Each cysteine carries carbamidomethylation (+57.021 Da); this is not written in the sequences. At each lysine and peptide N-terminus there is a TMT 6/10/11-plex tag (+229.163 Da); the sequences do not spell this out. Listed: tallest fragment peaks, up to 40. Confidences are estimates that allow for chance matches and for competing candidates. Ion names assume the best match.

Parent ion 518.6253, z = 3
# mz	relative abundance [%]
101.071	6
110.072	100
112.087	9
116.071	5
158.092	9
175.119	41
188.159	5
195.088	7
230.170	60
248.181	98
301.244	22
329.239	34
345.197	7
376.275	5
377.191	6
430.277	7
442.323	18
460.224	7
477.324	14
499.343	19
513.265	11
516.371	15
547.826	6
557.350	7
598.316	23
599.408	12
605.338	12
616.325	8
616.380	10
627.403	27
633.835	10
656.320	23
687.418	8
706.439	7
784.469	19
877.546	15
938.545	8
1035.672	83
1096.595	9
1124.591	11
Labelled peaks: 112.09 immonium R-17; 158.09 y(1)-17; 175.12 y(1); 230.17 cleaved tag; 345.20 b(1); 377.19 b(5)-17(2+); 430.28 y(4); 460.22 b(2); 513.27 b(8)(2+); 547.83 y(11)(2+); 598.32 b(10)(2+); 605.34 y(12)(2+); 616.33 b(3); 616.38 y(6); 633.84 b(11)(2+); 656.32 b(4)-17; 687.42 y(7); 784.47 y(8); 938.55 y(10); 1096.60 a(9); 1124.59 b(9)
Sequences that fit: {"DDRGPPASVAALR": "secure"}
Modified residues: only the fixed ones
Molecular formula: C63[13C]4H113N20[15N]O21
Monoisotopic mass: 1552.8524 Da
Backbone bonds with an ion: 11 of 12
Source protein: Breakpoint cluster region protein (BCR, P11274)
Location: 143-155
Taxon: Homo sapiens

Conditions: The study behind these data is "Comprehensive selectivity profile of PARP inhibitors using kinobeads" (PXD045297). This one is from Homo sapiens. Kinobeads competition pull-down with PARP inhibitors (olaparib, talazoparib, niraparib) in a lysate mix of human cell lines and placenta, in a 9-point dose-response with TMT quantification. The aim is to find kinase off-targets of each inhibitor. Sample conditions: material: lysate mix of HEK293, K-562, HepG2 cells and placenta; method: kinobeads pull-down, TMT labelled. For digestion, trypsin was used.